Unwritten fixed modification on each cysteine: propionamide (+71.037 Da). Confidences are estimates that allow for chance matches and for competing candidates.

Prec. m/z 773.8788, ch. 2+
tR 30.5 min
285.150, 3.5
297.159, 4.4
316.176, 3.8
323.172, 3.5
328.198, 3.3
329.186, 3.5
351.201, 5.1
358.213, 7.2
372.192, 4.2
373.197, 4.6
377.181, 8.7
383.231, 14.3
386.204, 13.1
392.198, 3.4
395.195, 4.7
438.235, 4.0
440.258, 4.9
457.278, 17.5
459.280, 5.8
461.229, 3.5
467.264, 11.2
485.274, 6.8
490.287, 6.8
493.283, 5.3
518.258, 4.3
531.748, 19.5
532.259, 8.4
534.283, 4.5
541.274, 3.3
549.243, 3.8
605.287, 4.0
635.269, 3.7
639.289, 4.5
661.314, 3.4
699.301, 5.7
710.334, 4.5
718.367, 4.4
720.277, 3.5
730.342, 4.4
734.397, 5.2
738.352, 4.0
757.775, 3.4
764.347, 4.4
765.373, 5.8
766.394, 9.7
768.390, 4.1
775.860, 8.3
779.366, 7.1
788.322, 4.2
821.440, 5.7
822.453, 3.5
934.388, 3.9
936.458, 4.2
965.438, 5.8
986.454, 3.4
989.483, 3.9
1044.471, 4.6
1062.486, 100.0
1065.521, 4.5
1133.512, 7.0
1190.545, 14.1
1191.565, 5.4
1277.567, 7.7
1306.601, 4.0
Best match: VGLSGAPADACSTAQK
Match confidence: 90%
Lower-ranked matches: none close
PTMs: only the fixed ones
Formula: C63H107N19O24S
Theoretical neutral mass: 1545.7457 Da
Precursor mass error: -1.7 ppm
Cleavages seen: 7 of 15
Protein match: N-acylneuraminate cytidylyltransferase (CMAS, Q8NFW8)
Protein's organism: Homo sapiens
Order taken from the database: V1-L3, A8-D9, A10-C11, S12-K16
Assignments: 328.198 = y3-H2O; 329.186 = y3-NH3; 457.278 = a6; 467.264 = b6-H2O; 485.274 = b6; 531.748 = y10++; 534.283 = y5; 639.289 = y13++; 765.373 = parent-NH3++; 768.390 = b9; 779.366 = y7; 965.438 = y9; 1044.471 = y10-H2O; 1062.486 = y10; 1133.512 = y11; 1190.545 = y12; 1277.567 = y13

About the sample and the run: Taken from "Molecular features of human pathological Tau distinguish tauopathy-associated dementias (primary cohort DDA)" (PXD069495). Organism of origin: Homo sapiens. Experimental condition: material: cerebral cortex; clinical group: chronic traumatic encephalopathy; extract: sarkosyl-insoluble fraction. Enzyme used for proteolysis: trypsin. MS instrument: timsTOF Pro.